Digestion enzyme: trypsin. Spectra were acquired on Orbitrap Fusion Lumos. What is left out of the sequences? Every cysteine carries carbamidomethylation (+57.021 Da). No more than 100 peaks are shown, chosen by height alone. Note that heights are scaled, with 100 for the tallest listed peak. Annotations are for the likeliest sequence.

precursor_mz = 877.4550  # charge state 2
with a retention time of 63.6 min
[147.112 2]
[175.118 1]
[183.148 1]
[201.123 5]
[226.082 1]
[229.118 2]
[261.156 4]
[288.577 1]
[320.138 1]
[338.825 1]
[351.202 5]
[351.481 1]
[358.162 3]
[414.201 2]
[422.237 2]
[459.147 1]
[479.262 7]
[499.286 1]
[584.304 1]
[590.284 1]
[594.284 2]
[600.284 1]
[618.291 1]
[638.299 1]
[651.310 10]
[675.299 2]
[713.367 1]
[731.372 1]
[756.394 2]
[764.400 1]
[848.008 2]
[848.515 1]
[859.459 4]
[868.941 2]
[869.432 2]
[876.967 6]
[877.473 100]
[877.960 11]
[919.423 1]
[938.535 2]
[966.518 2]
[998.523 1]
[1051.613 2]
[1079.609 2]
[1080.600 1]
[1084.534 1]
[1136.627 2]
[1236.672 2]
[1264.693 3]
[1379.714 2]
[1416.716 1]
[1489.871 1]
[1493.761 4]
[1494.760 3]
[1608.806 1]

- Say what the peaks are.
  y(1)	147.112
a(2)	201.123
b(2)	229.118
y(2)	261.156
b(3)	358.162
b(5)	600.284
y(5)	618.291
y(6)	675.299
b(6)	756.394
precursor-NH3++	868.941
a(8)	938.535
b(8)	966.518
y(9)	998.523
a(9)	1051.613
b(9)	1079.609
b(10)	1136.627
b(11)	1264.693
y(12)-NH3	1379.714
b(13)	1493.761
b(13) isotope	1494.760

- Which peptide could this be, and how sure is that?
  DLEIERPILGQNDNK (confidence 99%)